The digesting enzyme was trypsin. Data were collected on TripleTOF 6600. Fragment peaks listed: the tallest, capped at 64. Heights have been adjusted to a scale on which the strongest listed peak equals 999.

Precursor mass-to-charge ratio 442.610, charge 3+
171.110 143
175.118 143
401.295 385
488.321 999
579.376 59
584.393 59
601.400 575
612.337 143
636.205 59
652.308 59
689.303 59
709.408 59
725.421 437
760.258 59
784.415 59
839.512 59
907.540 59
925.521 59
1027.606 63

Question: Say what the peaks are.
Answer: 488.321: y4, 601.400: y5, 725.421: b7, 171.110: b2, 175.118: y1, 612.337: b6, 1027.606: y9, 907.540: b9-H2O, 925.521: b9

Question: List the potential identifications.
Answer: IGKPDTLLSLLR
Chance of being right: 99%

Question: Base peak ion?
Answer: The ion observed at m/z 488.321 is y4. It represents the last 4 residues (SLLR), charge 1+.

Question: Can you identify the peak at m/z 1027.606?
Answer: You are looking at y9 at m/z 1027.606, which corresponds to the last 9 residues (PDTLLSLLR), charge 1+.

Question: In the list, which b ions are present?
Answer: b2, b6, b7 and b9.

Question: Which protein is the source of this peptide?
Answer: Alpha carbonic anhydrase 7-like (LOC101501089, A0A1S2YK76), residues 168 to 179.